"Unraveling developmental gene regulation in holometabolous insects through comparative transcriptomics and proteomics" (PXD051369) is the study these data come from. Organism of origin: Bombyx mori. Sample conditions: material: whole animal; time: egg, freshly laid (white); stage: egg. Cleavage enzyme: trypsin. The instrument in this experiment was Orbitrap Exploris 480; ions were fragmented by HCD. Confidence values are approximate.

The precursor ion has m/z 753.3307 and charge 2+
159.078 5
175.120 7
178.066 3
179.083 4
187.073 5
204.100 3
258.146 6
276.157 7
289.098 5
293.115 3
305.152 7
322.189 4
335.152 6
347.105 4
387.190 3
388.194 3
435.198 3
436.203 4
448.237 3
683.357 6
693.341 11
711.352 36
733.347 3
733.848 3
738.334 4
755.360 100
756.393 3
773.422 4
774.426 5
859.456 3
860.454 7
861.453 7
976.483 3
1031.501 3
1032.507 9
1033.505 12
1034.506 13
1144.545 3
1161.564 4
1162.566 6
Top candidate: DAC[Carbamidomethyl]QGDSGGPLLC[Carbamidomethyl]R
Match probability: 90%
Competing matches: nothing close
Molecular formula: C58H96N20O23S2; Monoisotopic mass: 1504.6399 Da; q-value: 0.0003; Measured neutral mass: 1504.647 Da; Order taken from the database: D1-A2, G5-D6, S7-L11
Matched peaks: [(159.078, "a2"), (175.120, "y1"), (187.073, "b2"), (335.152, "y2"), (347.105, "b3"), (448.237, "y3"), (859.456, "y8"), (1031.501, "y10")]